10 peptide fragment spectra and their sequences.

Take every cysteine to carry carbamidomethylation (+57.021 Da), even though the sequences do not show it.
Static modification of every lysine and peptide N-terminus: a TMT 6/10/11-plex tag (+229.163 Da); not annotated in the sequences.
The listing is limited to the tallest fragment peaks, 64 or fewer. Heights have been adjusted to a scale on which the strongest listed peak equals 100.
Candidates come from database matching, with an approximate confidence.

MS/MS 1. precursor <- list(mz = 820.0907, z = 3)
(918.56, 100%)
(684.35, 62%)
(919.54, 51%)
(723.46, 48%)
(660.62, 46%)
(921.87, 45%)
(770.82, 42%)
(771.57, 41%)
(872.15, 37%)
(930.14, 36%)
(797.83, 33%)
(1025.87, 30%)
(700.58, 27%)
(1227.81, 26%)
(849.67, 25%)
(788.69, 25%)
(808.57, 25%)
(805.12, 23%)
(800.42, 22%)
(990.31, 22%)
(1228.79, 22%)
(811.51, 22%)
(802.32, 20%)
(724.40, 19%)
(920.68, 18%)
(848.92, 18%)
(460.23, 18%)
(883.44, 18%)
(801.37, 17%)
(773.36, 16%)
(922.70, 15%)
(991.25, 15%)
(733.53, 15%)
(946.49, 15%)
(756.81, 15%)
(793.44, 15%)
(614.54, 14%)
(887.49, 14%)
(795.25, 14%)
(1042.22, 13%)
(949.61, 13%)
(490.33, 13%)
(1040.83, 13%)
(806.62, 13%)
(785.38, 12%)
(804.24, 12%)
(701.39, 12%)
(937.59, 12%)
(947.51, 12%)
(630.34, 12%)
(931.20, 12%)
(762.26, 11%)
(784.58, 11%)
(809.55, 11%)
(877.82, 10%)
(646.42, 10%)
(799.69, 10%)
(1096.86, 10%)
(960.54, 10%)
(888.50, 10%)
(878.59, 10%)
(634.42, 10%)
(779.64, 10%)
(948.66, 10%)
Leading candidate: FWAANVPPSEALQPSSSPSTR [high]
Intensity explained: 24%; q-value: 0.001; Protein: Arf-GAP with Rho-GAP domain, ANK repeat and PH domain-containing protein 1 (ARAP1, Q96P48); Position in protein: 616-636
Identified fragments:
- b6, 918.56
- b6+i, 919.54
- y15^2, 770.82
- b11^2, 700.58
- y8-H2O, 800.42
- y4, 460.23
- y9, 946.49
- b12^2, 756.81
- y12^2, 630.34
- y17^2, 877.82
- b3 or y6, 634.42

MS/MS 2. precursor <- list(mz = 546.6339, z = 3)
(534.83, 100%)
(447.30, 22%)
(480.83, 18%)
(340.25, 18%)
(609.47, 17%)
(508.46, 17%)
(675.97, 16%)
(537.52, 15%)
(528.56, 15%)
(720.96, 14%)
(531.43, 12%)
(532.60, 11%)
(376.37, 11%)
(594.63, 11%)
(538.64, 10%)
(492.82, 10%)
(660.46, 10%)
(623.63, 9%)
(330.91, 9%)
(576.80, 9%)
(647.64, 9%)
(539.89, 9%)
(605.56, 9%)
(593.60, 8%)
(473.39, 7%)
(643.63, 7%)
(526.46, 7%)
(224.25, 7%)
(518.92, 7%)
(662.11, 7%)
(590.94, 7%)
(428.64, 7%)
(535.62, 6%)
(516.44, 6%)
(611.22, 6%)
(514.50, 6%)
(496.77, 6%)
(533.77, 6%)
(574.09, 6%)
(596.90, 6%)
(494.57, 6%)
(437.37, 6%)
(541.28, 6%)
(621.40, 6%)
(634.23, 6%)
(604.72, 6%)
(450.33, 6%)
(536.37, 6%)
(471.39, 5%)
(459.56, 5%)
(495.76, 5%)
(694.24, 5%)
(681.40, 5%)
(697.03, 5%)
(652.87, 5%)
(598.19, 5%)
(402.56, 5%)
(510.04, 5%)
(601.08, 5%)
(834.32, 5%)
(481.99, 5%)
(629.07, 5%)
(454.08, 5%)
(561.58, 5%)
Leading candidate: FLNLSSSPSMAVR [high]
Intensity explained: 8%; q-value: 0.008; Protein: MMS19 nucleotide excision repair protein homolog (MMS19, Q96T76); Position in protein: 959-971
Identified fragments:
- b7-H2O^2, 480.83
- y6, 660.46
- y6^2, 330.91
- b10^2, 647.64
- y8, 834.32

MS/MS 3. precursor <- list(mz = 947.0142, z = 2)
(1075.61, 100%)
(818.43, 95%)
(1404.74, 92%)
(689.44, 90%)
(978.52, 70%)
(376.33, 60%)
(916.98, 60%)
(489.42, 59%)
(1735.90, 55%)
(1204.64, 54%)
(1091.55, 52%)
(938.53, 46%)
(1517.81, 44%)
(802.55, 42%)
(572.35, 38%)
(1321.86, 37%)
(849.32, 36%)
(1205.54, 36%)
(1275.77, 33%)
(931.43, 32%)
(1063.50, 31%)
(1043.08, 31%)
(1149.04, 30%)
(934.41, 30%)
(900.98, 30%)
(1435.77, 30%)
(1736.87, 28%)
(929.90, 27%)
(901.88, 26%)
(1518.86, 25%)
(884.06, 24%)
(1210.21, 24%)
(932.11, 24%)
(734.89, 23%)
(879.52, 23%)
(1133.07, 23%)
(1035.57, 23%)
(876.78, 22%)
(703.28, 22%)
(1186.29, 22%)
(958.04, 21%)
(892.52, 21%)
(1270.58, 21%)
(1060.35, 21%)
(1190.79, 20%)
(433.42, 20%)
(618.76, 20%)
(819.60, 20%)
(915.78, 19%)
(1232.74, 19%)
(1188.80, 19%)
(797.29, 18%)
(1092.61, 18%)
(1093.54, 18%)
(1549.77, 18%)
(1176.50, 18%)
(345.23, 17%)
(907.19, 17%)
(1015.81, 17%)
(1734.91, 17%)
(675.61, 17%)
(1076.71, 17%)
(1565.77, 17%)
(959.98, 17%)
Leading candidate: DLNMDCIIAEIK [very high]
Intensity explained: 52%; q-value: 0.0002
Identified fragments:
- y7, 1075.61
- b5, 818.43
- b10, 1404.74
- y4, 689.44
- b6, 978.52
- y1, 376.33
- y2, 489.42
- b8, 1204.64
- b7, 1091.55
- b11, 1517.81
- y5, 802.55
- b3, 572.35
- y9, 1321.86
- b8+i, 1205.54
- b9, 1275.77
- y10, 1435.77
- b11+i, 1518.86
- b4, 703.28
- y8, 1190.79
- b5+i, 819.60
- y6, 915.78
- b7+i, 1092.61
- b1, 345.23
- y7+i, 1076.71

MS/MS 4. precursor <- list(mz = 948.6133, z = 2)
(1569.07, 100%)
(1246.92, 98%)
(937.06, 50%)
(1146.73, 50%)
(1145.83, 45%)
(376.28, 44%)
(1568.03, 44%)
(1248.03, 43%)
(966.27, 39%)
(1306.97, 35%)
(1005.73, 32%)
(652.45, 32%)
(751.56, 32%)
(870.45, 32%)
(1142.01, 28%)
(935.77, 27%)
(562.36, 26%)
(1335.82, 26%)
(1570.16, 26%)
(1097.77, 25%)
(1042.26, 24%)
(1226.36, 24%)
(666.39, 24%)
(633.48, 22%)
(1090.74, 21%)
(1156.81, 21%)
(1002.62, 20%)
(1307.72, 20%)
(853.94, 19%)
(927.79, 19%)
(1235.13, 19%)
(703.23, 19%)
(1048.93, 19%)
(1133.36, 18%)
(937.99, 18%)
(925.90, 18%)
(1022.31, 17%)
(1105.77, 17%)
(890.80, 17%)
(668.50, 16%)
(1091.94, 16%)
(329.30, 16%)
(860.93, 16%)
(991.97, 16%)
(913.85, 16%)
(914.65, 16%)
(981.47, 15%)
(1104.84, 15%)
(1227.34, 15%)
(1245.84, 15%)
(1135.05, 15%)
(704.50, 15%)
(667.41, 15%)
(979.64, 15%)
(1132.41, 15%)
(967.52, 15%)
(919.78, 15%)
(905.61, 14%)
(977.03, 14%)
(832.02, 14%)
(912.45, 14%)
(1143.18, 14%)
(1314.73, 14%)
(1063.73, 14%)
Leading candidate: VPIIVPIMMLAIK [high]
Intensity explained: 13%; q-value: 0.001
Identified fragments:
- y8, 1145.83
- y1, 376.28
- y12, 1568.03
- b4, 652.45
- b5, 751.56
- b1, 329.30

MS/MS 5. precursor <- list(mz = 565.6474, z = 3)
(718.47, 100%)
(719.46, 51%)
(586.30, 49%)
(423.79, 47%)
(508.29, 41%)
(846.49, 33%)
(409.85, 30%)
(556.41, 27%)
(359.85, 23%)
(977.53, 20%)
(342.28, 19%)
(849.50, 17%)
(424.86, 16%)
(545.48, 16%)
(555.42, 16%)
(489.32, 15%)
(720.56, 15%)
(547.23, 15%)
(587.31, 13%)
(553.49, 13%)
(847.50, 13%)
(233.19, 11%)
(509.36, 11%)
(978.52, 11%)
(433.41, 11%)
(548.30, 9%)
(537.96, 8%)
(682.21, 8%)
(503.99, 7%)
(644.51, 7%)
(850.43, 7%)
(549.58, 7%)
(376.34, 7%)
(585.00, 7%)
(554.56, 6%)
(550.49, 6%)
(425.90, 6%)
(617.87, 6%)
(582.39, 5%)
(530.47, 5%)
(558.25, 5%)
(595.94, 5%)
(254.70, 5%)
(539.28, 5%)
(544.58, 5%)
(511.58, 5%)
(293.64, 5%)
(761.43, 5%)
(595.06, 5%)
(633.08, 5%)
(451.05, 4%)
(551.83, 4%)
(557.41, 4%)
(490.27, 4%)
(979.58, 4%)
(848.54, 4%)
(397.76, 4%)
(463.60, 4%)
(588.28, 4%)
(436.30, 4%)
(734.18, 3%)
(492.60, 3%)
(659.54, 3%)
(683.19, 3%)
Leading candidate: DLQPYMPIPHVR [high]
Intensity explained: 60%; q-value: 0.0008; Protein: Inner nuclear membrane protein Man1 (LEMD3, Q9Y2U8); Position in protein: 689-700
Identified fragments:
- y6, 718.47
- y6+i, 719.46
- b3, 586.30
- b5^2, 423.79
- y4, 508.29
- b5, 846.49
- y6^2, 359.85
- b6, 977.53
- b4^2, 342.28
- y7, 849.50
- y9^2, 555.42
- b6^2, 489.32
- b3+i, 587.31
- b5+i, 847.50
- y4+i, 509.36
- b6+i, 978.52
- b7^2, 537.96
- y7+i, 850.43
- y4^2, 254.70

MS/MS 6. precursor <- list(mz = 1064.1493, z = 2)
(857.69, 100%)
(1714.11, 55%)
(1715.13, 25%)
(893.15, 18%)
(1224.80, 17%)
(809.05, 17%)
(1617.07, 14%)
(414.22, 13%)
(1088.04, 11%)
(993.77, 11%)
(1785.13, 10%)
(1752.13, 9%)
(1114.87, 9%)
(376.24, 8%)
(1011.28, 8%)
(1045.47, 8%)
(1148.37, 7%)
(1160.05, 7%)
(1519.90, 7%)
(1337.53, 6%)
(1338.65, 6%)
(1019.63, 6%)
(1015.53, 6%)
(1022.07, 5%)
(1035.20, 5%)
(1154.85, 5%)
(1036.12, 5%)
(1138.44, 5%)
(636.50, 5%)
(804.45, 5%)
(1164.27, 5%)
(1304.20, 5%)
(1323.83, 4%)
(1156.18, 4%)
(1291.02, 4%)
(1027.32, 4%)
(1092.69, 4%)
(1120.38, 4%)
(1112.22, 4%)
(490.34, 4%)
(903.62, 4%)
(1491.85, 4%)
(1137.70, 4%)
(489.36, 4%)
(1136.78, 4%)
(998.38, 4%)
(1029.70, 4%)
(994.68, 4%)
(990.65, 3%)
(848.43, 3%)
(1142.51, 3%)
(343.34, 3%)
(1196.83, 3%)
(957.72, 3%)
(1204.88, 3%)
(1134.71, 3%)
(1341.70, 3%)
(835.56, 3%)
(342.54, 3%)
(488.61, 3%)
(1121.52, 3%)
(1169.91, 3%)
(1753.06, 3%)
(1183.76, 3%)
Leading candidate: IAPPPVVSSGPFLFIK [very high]
Intensity explained: 66%; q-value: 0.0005; Protein: Neuropilin-1 (NRP1, O14786); Position in protein: 107-122
Identified fragments:
- y14^2, 857.69
- y14, 1714.11
- y14+i, 1715.13
- y15^2, 893.15
- y9, 1224.80
- y13^2, 809.05
- y13, 1617.07
- b2, 414.22
- y6, 993.77
- y15, 1785.13
- b15, 1752.13
- y1, 376.24
- y12, 1519.90
- y3, 636.50
- b6, 804.45
- y10, 1323.83
- b7, 903.62
- b13, 1491.85
- y8, 1137.70
- y2, 489.36
- y6+i, 994.68
- b8, 990.65
- b1, 343.34
- b10, 1134.71
- b15+i, 1753.06

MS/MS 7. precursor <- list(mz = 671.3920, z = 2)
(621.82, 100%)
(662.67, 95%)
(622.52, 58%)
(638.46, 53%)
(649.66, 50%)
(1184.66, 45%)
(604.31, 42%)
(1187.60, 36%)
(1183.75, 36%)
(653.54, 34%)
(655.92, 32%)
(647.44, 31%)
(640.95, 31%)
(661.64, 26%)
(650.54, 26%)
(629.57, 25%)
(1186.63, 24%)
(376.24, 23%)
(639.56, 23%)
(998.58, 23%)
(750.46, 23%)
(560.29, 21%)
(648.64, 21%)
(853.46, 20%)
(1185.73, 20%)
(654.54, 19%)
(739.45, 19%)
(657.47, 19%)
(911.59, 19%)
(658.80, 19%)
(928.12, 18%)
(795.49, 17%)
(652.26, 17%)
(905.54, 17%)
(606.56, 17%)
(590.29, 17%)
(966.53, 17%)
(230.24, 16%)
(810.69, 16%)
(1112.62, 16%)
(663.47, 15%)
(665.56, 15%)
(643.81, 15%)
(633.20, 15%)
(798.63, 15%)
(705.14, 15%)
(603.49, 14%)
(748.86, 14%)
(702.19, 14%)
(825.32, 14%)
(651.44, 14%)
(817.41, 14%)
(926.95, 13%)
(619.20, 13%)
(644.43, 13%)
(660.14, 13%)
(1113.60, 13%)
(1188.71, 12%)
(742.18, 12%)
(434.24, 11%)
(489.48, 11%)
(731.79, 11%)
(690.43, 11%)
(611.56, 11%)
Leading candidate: NSTASYLK [high]
Intensity explained: 19%; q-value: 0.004; Protein: Cordon-bleu protein-like 1 (COBLL1, Q53SF7); Position in protein: 695-702
Identified fragments:
- prec-H2O^2, 662.67
- y1, 376.24
- y7, 998.58
- b6, 853.46
- y4, 739.45
- y6, 911.59
- y3, 652.26
- b7, 966.53
- y5, 810.69
- b4, 603.49
- y2, 489.48
- b5, 690.43

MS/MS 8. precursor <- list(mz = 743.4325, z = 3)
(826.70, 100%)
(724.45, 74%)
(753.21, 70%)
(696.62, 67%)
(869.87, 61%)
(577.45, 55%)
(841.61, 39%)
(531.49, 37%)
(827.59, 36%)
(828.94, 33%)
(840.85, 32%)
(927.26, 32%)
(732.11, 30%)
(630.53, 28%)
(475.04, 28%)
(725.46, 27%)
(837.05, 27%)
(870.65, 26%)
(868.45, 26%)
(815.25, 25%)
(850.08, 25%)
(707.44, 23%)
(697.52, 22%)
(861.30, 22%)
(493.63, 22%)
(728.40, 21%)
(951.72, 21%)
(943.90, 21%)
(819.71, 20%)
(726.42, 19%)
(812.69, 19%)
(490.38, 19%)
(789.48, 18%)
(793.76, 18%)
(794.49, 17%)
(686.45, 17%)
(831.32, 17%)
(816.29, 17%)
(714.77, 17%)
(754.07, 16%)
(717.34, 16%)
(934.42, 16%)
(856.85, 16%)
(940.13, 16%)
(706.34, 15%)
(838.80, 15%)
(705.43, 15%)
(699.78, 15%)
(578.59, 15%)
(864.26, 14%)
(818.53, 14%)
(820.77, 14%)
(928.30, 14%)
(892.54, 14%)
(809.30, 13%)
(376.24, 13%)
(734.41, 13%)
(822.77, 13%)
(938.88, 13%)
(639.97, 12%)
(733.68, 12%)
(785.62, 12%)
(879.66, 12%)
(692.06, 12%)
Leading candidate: VHGLALQISENLFSNK [very high]
Intensity explained: 41%; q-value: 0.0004; Protein: Monofunctional C1-tetrahydrofolate synthase, mitochondrial (MTHFD1L, Q6UB35); Position in protein: 153-168
Identified fragments:
- b13^2, 826.70
- y4, 724.45
- b12^2, 753.21
- b11^2, 696.62
- b14^2, 869.87
- y3, 577.45
- b8^2, 531.49
- b15^2, 927.26
- b7^2, 475.04
- y4+i, 725.46
- b5, 707.44
- y6, 951.72
- y2, 490.38
- y3+i, 578.59
- y1, 376.24

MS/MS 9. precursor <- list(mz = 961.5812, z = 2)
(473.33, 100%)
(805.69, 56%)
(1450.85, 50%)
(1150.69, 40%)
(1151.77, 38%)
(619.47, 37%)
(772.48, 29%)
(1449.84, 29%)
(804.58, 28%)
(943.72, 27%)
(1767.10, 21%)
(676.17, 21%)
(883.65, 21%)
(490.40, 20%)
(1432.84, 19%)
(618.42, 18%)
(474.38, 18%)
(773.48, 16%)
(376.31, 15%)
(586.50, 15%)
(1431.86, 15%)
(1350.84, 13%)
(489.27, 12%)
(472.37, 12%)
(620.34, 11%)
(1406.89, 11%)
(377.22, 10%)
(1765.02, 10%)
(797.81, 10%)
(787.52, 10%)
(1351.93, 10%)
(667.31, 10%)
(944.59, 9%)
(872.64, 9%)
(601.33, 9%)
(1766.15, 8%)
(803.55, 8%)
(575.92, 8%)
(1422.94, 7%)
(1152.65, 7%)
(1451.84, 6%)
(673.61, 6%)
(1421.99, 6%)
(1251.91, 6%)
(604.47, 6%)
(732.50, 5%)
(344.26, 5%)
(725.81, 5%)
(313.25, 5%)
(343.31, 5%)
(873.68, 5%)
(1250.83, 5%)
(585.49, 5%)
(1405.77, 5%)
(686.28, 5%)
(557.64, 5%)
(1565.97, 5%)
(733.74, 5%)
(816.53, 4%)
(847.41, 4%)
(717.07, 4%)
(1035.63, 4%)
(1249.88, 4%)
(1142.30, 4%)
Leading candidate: VKGEYDVTVPK [very high]
Intensity explained: 40%; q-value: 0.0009; Protein: Neuroblast differentiation-associated protein AHNAK (AHNAK, Q09666); Position in protein: 711-721
Identified fragments:
- y2, 473.33
- b6, 1150.69
- y5, 772.48
- b9, 1449.84
- b8^2, 676.17
- b9-NH3, 1432.84
- y2+i, 474.38
- y5+i, 773.48
- y1, 376.31
- b9-H2O, 1431.86
- b8, 1350.84
- y10^2, 797.81
- b8+i, 1351.93
- b4, 872.64
- b6^2, 575.92
- y4, 673.61
- b4+i, 873.68
- b5, 1035.63
- b7, 1249.88

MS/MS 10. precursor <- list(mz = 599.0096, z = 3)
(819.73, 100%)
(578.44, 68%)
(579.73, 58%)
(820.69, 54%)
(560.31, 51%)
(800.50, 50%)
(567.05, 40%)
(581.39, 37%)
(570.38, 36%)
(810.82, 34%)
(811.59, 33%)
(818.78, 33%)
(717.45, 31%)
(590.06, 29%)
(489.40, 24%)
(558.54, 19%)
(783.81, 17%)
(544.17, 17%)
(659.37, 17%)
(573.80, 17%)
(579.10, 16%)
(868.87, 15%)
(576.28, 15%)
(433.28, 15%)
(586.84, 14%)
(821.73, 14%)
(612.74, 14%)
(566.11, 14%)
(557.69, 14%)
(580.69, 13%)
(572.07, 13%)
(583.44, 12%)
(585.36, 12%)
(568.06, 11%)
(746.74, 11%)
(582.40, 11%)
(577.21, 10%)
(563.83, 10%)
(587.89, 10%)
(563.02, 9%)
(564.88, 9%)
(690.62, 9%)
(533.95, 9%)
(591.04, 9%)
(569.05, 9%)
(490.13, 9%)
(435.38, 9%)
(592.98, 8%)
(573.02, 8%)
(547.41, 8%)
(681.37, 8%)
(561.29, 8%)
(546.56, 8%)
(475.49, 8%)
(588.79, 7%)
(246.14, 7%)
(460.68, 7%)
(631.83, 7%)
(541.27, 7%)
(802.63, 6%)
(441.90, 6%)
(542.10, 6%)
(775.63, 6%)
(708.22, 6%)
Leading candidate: NFKEHHQLQR [high]
Intensity explained: 8%; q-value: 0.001; Protein: Dehydrogenase/reductase SDR family member 2, mitochondrial (DHRS2, Q13268); Position in protein: 235-244
Identified fragments:
- b9^2, 810.82
- b4^2, 489.40
- y4, 544.17
- b7^2, 690.62
- y5, 681.37
- b9^3, 541.27

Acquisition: The sample was sourced from Homo sapiens. Enzyme used for proteolysis: trypsin. Fragmentation by CID; spectra measured on Orbitrap Fusion. Fragment tolerance: 0.5 m/z.